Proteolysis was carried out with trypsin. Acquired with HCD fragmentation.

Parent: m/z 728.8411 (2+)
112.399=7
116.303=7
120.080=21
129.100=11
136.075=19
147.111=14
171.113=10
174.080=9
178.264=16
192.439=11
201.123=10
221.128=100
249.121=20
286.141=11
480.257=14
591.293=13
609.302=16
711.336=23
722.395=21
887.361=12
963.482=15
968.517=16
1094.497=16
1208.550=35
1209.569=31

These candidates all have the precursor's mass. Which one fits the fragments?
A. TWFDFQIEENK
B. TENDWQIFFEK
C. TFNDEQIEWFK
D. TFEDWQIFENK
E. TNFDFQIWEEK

C - TFNDEQIEWFK.

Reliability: confident, 99%
Peak assignments: 120.080 is F immonium | 129.100 is y1-18 | 147.111 is y1 | 221.128 is a2 | 249.121 is b2 | 480.257 is y3 | 591.293 is y4-18 | 609.302 is y4 | 722.395 is y5 | 1094.497 is y8 | 1208.550 is y9